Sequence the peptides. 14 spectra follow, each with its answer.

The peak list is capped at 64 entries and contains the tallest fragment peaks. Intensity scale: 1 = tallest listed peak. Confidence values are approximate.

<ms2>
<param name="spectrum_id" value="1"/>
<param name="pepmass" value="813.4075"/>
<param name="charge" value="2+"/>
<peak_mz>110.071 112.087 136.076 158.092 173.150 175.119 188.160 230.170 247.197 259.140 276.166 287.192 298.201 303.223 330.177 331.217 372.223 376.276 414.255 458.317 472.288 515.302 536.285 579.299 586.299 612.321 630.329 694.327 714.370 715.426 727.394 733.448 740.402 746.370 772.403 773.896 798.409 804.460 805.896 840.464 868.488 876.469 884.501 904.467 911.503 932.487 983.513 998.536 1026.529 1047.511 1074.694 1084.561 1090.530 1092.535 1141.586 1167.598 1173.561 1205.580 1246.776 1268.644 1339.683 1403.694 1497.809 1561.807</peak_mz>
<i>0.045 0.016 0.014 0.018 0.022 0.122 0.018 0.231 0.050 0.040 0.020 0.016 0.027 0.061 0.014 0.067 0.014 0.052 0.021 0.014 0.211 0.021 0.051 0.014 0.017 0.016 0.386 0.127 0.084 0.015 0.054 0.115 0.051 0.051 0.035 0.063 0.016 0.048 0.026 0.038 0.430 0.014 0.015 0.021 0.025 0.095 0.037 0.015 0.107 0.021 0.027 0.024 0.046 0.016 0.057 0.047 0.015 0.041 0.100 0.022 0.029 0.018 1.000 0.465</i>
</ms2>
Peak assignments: y1 = 175.119; y2 = 276.166; y4 = 536.285; y8 = 932.487; y9 = 1047.511; b1 = 331.217; b3 = 579.299; b4 = 694.327; b6 = 904.467; b8 = 1090.530; y1-NH3 = 158.092; y2-NH3 = 259.140; y3-NH3 = 372.223; y4-CH4SO = 472.288; y8-CH4SO = 868.488; y9-CH4SO = 983.513; y10-CH4SO = 1084.561; b2-CH4SO = 414.255; b3-CH4SO = 515.302; b4-CH4SO = 630.329; b6-CH4SO = 840.464; b7-CH4SO = 911.503; b8-CH4SO = 1026.529; b9-CH4SO = 1173.561; a1 = 303.223; a6 = 876.469; R-NH3 immonium = 112.087; whole tag = 230.170
Match: (tmt)-TM(ox)TDPIADM(ox)LTR
P(correct): 90%
Bonds covered: 7 of 11; Taxon: Staphylococcus aureus; Residues whose order the peaks leave open: M2-T3, P5-I6, A7-D8, M9-L10

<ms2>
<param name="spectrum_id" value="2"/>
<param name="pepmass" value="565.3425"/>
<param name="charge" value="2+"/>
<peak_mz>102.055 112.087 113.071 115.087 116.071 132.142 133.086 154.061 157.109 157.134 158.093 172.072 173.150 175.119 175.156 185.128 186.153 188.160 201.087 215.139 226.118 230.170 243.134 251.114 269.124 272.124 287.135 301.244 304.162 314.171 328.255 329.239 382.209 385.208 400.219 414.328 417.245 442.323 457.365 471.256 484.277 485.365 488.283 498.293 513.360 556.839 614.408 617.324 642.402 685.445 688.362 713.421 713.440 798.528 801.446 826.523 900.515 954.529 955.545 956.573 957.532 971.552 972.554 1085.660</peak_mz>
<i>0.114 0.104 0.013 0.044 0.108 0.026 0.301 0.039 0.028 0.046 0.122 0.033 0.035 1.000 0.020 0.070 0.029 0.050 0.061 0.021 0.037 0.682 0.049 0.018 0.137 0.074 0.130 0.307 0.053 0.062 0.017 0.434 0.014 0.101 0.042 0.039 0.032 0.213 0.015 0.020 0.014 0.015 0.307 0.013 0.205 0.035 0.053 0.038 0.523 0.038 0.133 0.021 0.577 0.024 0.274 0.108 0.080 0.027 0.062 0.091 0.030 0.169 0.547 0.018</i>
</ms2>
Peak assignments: y1 = 175.119; y2 = 304.162; y3 = 417.245; y4 = 488.283; y5 = 617.324; y6 = 688.362; y7 = 801.446; b1 = 329.239; b2 = 442.323; b3 = 513.360; b4 = 642.402; b5 = 713.440; b6 = 826.523; y1-H2O = 157.109; y1-NH3 = 158.093; y2-NH3 = 287.135; y3-NH3 = 400.219; y4-NH3 = 471.256; a1 = 301.244; a2 = 414.328; a3 = 485.365; a4 = 614.408; a5 = 685.445; a6 = 798.528; int IA-CO = 157.134; int IA = 185.128; int AE = 201.087; int IE-CO = 215.139; int IE = 243.134; int AEA = 272.124; int IAE = 314.171; int IAEA = 385.208; E immonium = 102.055; R-NH3 immonium = 112.087; whole tag = 230.170
Match: (tmt)-VIAEAIER
P(correct): 99%
Bonds covered: 7 of 7; Taxon: Staphylococcus aureus; Residues whose order the peaks leave open: none

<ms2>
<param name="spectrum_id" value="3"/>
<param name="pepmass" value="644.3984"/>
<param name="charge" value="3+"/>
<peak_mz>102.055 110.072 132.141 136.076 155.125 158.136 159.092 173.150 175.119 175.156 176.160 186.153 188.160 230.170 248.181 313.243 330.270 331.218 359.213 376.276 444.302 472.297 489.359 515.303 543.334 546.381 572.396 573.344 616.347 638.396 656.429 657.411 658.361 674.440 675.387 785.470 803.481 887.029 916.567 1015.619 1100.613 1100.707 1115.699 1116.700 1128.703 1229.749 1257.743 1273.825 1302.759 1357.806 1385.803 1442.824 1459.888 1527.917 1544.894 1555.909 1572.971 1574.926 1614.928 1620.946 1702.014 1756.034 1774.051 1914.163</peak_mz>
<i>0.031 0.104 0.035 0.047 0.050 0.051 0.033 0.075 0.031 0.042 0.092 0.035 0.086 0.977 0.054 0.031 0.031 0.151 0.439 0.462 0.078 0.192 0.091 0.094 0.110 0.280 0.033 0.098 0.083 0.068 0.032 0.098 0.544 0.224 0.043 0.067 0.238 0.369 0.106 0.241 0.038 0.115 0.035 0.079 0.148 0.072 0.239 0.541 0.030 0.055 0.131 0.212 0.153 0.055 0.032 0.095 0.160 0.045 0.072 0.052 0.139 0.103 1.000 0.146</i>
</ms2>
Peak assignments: y1 = 376.276; y2 = 489.359; y3 = 546.381; y4 = 674.440; y5 = 803.481; y6 = 916.567; y7 = 1273.825; y9 = 1459.888; y10 = 1572.971; b1 = 359.213; b2 = 472.297; b3 = 543.334; b4 = 658.361; b5 = 1015.619; b6 = 1128.703; b7 = 1257.743; b8 = 1385.803; b9 = 1442.824; b10 = 1555.909; y4-H2O = 656.429; y4-NH3 = 657.411; y5-H2O = 785.470; a1 = 331.218; a2 = 444.302; a6 = 1100.707; a7 = 1229.749; a8 = 1357.806; a10 = 1527.917; parent-H2O^3+ = 638.396; E immonium = 102.055; whole tag = 230.170
Match: (tmt)-EIADK(tmt)IEQGIK(tmt)
P(correct): 99%
Bonds covered: 10 of 10; Taxon: Staphylococcus aureus; Residues whose order the peaks leave open: none

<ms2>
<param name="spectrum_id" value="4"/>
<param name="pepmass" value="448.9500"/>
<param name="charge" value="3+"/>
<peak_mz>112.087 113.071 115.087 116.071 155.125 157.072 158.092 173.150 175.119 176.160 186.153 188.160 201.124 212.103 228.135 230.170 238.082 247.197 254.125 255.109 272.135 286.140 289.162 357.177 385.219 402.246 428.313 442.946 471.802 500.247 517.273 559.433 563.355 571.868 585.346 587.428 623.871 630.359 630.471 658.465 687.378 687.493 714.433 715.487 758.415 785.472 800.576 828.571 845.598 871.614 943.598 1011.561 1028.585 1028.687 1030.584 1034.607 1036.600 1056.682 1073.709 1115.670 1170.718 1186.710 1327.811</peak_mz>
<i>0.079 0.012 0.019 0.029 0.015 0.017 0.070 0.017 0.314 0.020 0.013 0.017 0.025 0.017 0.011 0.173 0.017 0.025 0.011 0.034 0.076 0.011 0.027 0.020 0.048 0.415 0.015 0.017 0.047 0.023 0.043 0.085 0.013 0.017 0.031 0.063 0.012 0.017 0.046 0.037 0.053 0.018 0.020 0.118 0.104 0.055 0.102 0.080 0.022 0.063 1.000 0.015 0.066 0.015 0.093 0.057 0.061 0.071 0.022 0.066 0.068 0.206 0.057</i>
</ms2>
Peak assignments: y1 = 175.119; y2 = 289.162; y3 = 402.246; y4 = 517.273; y5 = 630.359; y6 = 687.378; y7 = 758.415; b1 = 587.428; b2 = 658.465; b3 = 715.487; b4 = 828.571; b5 = 943.598; b6 = 1056.682; b7 = 1170.718; y1-NH3 = 158.092; y2-NH3 = 272.135; y3-NH3 = 385.219; y4-NH3 = 500.247; a1 = 559.433; a2 = 630.471; a3 = 687.493; a4 = 800.576; a6 = 1028.687; parent-H2O^3+ = 442.946; int IN = 228.135; int GID = 286.140; int AGID = 357.177; R-NH3 immonium = 112.087; whole tag = 230.170
Match: (tmt)-K(tmt)AGIDINR
P(correct): 99%
Bonds covered: 7 of 7; Taxon: Staphylococcus aureus; Residues whose order the peaks leave open: none

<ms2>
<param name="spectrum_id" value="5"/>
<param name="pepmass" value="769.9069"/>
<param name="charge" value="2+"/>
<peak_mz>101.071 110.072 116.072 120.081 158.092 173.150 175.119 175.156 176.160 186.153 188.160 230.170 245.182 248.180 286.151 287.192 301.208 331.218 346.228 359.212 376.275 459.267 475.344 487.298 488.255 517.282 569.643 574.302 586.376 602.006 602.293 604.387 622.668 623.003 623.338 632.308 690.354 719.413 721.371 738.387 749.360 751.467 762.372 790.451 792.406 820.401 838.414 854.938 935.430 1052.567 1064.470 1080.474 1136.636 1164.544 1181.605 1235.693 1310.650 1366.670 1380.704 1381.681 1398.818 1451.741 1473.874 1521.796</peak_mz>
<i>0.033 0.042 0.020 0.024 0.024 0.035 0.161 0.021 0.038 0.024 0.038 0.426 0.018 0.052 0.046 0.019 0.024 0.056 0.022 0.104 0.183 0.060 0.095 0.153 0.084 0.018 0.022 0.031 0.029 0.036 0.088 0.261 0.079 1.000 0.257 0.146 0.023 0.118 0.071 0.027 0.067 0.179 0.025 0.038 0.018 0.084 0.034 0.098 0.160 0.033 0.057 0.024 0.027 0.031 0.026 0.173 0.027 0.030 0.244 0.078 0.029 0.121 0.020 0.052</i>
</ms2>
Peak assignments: y1 = 376.275; y2 = 475.344; y3 = 604.387; y4 = 719.413; y5 = 790.451; b1 = 359.212; b2 = 488.255; b3 = 602.293; b4 = 749.360; b5 = 820.401; b6 = 935.430; b7 = 1064.470; y3-H2O = 586.376; y7-H2O^2+ = 517.282; a1 = 331.218; a3 = 574.302; a4 = 721.371; a5 = 792.406; F immonium = 120.081; whole tag = 230.170
Match: (tmt)-EENFADEVK(tmt)
P(correct): 99%
Bonds covered: 8 of 8; Taxon: Staphylococcus aureus; Residues whose order the peaks leave open: none

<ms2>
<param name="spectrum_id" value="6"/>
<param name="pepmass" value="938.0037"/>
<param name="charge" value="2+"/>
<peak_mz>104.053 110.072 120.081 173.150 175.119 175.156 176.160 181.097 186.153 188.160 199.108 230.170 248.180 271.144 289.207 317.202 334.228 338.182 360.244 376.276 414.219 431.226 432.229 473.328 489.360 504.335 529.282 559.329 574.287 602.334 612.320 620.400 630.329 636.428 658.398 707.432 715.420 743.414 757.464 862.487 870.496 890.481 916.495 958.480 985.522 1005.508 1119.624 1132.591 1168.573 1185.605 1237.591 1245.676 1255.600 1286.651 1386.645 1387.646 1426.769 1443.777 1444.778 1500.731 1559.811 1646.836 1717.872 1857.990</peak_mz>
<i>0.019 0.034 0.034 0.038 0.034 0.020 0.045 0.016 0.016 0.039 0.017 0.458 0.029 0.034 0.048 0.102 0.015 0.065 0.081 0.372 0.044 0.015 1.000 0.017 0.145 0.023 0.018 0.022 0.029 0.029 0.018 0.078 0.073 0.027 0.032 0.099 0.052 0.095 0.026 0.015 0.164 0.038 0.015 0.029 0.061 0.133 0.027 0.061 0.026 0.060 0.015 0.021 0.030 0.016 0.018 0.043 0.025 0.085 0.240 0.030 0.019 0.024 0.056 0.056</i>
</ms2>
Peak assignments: y1 = 376.276; y2 = 489.360; y3 = 620.400; y4 = 707.432; y5 = 870.496; y6 = 985.522; y7 = 1132.591; y8 = 1245.676; y10 = 1443.777; b1 = 317.202; b2 = 432.229; b3 = 529.282; b4 = 630.329; b5 = 743.414; b6 = 890.481; b7 = 1005.508; b8 = 1168.573; b9 = 1255.600; b10 = 1386.645; b2-H2O = 414.219; b4-H2O = 612.320; b9-H2O = 1237.591; a1 = 289.207; a4 = 602.334; a5 = 715.420; a6 = 862.487; int PT-H2O = 181.097; int PT = 199.108; int PTLFD = 574.287; M immonium = 104.053; F immonium = 120.081; whole tag = 230.170
Match: (tmt)-SDPTLFDYSMIK(tmt)
P(correct): 99%
Bonds covered: 11 of 11; Residues whose order the peaks leave open: none

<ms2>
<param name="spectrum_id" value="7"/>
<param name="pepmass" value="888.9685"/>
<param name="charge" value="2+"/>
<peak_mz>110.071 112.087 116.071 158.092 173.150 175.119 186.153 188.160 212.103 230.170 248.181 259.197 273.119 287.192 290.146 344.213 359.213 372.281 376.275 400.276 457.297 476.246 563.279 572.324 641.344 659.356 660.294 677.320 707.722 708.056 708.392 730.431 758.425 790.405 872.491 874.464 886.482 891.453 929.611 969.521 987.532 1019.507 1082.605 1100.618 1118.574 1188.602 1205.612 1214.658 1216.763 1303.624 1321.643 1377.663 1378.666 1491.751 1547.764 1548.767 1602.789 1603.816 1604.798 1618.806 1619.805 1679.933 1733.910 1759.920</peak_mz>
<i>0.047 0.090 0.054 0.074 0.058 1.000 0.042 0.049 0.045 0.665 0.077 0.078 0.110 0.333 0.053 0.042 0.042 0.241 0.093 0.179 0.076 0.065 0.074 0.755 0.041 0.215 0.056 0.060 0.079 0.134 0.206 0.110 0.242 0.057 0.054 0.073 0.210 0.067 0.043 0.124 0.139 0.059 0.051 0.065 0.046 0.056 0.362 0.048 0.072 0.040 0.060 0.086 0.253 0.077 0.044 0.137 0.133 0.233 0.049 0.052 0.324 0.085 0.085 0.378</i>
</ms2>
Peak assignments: y1 = 175.119; y2 = 290.146; y4 = 476.246; y5 = 563.279; y6 = 677.320; y7 = 790.405; y8 = 891.453; y9 = 1019.507; y10 = 1118.574; y11 = 1205.612; y13 = 1377.663; b1 = 287.192; b2 = 400.276; b3 = 457.297; b4 = 572.324; b5 = 659.356; b6 = 758.425; b7 = 886.482; b8 = 987.532; b9 = 1100.618; b10 = 1214.658; y1-NH3 = 158.092; y2-NH3 = 273.119; y6-NH3 = 660.294; y12-NH3 = 1303.624; b5-H2O = 641.344; b8-H2O = 969.521; b9-H2O = 1082.605; a1 = 259.197; a2 = 372.281; a6 = 730.431; R-NH3 immonium = 112.087; whole tag = 230.170
Match: (tmt)-GIGDSVQTLNSSVDR
P(correct): 99%
Bonds covered: 13 of 14; Taxon: Staphylococcus aureus; Residues whose order the peaks leave open: S12-V13

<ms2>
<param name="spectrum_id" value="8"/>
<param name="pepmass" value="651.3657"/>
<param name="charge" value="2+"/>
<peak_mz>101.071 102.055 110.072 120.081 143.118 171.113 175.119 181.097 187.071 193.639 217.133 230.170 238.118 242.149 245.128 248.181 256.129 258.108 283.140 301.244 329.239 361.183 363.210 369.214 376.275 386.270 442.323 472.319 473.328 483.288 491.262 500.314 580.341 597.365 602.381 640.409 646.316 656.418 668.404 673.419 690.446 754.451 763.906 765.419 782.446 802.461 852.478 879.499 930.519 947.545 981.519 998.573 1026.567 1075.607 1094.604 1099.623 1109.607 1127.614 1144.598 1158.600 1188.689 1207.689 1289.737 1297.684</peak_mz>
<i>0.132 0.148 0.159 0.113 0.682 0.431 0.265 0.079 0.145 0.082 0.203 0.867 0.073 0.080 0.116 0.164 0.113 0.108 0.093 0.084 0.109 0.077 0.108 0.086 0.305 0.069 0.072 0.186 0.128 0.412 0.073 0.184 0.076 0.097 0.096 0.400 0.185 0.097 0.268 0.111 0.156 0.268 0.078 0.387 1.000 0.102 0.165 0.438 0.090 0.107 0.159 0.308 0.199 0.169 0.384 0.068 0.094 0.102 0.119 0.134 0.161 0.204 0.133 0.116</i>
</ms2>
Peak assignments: y1 = 175.119; y3 = 361.183; y6 = 646.316; b1 = 329.239; b2 = 442.323; b4 = 656.418; b8 = 998.573; b9 = 1127.614; b9-H2O = 1109.607; a1 = 301.244; a9 = 1099.623; E immonium = 102.055; whole tag = 230.170
Match: (tmt)-VLVDGVEGER
P(correct): 90%
Bonds covered: 6 of 9; Taxon: Staphylococcus aureus; Residues whose order the peaks leave open: V3-D4, G5-E7

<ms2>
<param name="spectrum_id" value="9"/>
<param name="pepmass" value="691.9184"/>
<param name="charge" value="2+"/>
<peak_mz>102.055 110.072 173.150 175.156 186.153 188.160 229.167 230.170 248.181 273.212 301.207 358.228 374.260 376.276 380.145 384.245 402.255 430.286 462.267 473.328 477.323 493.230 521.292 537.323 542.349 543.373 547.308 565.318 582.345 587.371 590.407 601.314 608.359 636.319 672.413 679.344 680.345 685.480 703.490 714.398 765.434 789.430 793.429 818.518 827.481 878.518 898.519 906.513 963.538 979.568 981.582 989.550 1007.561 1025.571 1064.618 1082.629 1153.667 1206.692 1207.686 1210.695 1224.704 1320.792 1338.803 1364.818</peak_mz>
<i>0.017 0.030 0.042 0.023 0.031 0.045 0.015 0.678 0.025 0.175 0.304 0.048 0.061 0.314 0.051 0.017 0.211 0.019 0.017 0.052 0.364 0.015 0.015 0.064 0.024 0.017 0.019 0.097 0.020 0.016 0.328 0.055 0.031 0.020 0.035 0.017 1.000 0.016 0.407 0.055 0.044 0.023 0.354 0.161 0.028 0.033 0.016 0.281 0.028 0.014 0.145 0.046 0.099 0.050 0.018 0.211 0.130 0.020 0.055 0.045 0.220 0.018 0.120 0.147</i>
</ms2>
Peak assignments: y1 = 376.276; y2 = 477.323; y3 = 590.407; y4 = 703.490; y5 = 818.518; y6 = 981.582; y7 = 1082.629; b1 = 301.207; b2 = 402.255; b3 = 565.318; b4 = 680.345; b5 = 793.429; b6 = 906.513; b7 = 1007.561; y4-H2O = 685.480; y7-H2O = 1064.618; b2-H2O = 384.245; b3-H2O = 547.308; b7-H2O = 989.550; a1 = 273.212; a2 = 374.260; a3 = 537.323; a5 = 765.434; a6 = 878.518; a7 = 979.568; int TYD = 380.145; int TYDI = 493.230; whole tag = 230.170
Match: (tmt)-ATYDILTK(tmt)
P(correct): 99%
Bonds covered: 7 of 7; Taxon: Staphylococcus aureus; Residues whose order the peaks leave open: none

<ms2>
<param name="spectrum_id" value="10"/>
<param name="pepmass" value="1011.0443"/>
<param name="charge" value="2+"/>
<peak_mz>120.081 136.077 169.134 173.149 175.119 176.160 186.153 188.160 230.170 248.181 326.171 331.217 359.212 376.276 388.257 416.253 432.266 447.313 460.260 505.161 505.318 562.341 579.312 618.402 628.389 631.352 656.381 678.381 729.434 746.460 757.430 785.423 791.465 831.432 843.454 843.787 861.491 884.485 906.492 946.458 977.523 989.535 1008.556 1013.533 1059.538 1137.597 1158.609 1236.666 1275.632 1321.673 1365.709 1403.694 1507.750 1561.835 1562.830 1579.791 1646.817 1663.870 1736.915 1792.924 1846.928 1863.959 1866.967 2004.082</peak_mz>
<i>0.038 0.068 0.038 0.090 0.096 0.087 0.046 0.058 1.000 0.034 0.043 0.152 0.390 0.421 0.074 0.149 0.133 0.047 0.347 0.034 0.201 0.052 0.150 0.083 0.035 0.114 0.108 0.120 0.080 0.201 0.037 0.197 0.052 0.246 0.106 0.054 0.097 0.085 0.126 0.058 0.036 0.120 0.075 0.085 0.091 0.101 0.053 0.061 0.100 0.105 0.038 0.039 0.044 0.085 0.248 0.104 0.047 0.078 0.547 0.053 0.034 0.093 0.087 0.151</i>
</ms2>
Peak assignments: y1 = 376.276; y2 = 505.318; y3 = 618.402; y4 = 746.460; y5 = 861.491; y6 = 1008.556; y7 = 1137.597; y8 = 1236.666; y9 = 1365.709; y11 = 1561.835; b1 = 359.212; b2 = 460.260; b4 = 656.381; b5 = 785.423; b6 = 884.485; b7 = 1013.533; b9 = 1275.632; b10 = 1403.694; y4-NH3 = 729.434; a1 = 331.217; a2 = 432.266; a4 = 628.389; a5 = 757.430; int PVE = 326.171; F immonium = 120.081; whole tag = 230.170
Match: (tmt)-ETPVEVEFDQIEK(tmt)
P(correct): 99%
Bonds covered: 11 of 12; Taxon: Staphylococcus aureus; Residues whose order the peaks leave open: P3-V4

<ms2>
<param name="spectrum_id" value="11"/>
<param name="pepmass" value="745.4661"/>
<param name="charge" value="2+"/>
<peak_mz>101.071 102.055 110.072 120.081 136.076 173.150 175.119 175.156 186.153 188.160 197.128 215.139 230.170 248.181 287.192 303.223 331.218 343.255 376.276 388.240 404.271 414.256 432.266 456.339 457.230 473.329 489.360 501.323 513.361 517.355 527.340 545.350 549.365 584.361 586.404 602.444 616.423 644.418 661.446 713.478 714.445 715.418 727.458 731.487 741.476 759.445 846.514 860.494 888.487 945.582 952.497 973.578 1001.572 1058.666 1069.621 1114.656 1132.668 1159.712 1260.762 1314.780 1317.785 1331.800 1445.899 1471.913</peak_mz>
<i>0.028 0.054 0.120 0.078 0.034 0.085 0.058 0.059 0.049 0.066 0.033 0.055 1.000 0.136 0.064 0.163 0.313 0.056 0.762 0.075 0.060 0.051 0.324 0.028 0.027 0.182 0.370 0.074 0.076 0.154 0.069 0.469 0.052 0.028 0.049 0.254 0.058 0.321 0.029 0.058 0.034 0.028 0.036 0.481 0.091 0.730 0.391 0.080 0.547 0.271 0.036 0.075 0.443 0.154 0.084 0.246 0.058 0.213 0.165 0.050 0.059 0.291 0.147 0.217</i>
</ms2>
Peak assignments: y1 = 376.276; y2 = 489.360; y3 = 602.444; y4 = 731.487; y5 = 846.514; y6 = 945.582; y7 = 1058.666; y8 = 1159.712; b1 = 331.218; b2 = 432.266; b3 = 545.350; b4 = 644.418; b5 = 759.445; b6 = 888.487; b7 = 1001.572; b8 = 1114.656; y4-H2O = 713.478; b2-H2O = 414.256; b3-H2O = 527.340; a1 = 303.223; a2 = 404.271; a3 = 517.355; a4 = 616.423; a6 = 860.494; a7 = 973.578; int TL-H2O = 197.128; int TL = 215.139; int LVDE = 457.230; E immonium = 102.055; whole tag = 230.170
Match: (tmt)-TTLVDELLK(tmt)
P(correct): 99%
Bonds covered: 8 of 8; Residues whose order the peaks leave open: none

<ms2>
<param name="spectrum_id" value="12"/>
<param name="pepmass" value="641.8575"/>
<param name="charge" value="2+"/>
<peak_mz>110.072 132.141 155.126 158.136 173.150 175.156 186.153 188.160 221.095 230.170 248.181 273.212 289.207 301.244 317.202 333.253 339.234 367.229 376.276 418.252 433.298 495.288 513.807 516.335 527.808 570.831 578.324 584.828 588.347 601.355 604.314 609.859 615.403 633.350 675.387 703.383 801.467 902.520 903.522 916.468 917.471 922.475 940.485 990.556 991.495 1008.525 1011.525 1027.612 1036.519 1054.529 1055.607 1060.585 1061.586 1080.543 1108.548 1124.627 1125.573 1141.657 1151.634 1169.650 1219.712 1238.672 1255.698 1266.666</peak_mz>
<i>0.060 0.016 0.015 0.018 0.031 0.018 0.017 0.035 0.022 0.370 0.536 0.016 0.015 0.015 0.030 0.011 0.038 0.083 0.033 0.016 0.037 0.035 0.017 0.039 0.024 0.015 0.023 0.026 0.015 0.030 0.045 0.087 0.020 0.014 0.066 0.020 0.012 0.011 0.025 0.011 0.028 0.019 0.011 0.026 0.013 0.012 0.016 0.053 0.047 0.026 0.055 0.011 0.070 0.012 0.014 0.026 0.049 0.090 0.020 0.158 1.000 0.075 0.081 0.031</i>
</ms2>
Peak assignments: y1 = 376.276; y2 = 433.298; b1 = 317.202; b2 = 418.252; b4 = 604.314; b5 = 703.383; y3-CH4SO = 516.335; y4-CH4SO = 615.403; y6-CH4SO = 801.467; y7-CH4SO = 902.520; a1 = 289.207; a5 = 675.387; parent-CH4SO^2+ = 609.859; parent-NH3^2+ = 633.350; whole tag = 230.170
Match: (tmt)-STGEVM(ox)GK(tmt)
P(correct): 90%
Bonds covered: 6 of 7; Taxon: Staphylococcus aureus; Residues whose order the peaks leave open: G3-E4

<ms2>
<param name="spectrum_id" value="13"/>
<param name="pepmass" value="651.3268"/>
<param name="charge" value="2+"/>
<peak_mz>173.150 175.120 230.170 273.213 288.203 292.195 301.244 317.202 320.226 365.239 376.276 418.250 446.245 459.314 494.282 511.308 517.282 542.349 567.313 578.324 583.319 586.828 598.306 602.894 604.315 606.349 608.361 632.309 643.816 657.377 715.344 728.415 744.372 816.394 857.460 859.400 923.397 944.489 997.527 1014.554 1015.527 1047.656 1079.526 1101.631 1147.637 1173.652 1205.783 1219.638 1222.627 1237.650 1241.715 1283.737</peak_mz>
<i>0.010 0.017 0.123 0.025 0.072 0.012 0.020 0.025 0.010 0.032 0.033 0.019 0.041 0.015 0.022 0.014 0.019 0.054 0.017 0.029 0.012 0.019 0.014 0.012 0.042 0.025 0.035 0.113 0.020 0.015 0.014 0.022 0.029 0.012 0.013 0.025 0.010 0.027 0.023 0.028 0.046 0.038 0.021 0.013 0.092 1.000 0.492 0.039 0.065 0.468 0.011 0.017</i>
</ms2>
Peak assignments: y1 = 376.276; b1 = 317.202; b2 = 446.245; b3 = 517.282; b4 = 632.309; y2-CH4SO = 459.314; y3-CH4SO = 606.349; b5-CH4SO = 715.344; a2 = 418.250; a4 = 604.315; whole tag = 230.170
Match: (tmt)-SEADM(ox)M(ox)K(tmt)
P(correct): 90%
Bonds covered: 5 of 6; Taxon: Staphylococcus aureus; Residues whose order the peaks leave open: none

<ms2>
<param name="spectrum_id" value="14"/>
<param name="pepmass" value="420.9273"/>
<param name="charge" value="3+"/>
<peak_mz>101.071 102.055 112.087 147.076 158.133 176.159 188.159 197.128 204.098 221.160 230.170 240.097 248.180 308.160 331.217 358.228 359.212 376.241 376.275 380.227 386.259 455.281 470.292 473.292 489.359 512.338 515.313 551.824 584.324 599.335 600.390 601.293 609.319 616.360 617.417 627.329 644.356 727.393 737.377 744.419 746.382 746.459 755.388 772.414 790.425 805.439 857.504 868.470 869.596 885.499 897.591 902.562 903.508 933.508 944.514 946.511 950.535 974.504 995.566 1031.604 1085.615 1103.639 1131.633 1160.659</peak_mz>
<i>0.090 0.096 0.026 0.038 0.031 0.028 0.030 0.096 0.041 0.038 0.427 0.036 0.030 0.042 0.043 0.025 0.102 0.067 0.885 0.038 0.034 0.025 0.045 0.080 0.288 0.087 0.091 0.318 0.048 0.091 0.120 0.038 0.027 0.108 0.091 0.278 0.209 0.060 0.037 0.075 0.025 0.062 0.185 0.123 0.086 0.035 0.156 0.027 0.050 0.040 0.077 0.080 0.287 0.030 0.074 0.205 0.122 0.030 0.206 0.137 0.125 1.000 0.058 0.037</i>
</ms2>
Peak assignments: y1 = 376.275; y4 = 617.417; y5 = 746.459; y6 = 902.562; b1 = 359.212; b2 = 515.313; b3 = 644.356; b6 = 885.499; y4-NH3 = 600.390; b3-NH3 = 627.329; b6-NH3 = 868.470; a1 = 331.217; a3 = 616.360; a6 = 857.504; E immonium = 102.055; R-NH3 immonium = 112.087; whole tag = 230.170
Match: (tmt)-EREIGAK(tmt)
P(correct): 85%
Bonds covered: 4 of 6; Taxon: Staphylococcus aureus; Residues whose order the peaks leave open: I4-A6

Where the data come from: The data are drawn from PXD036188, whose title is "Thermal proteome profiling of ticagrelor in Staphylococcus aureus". The sample under study is from Staphylococcus aureus. Enzyme used for proteolysis: trypsin. The mass spectrometer used for acquisition was Q Exactive.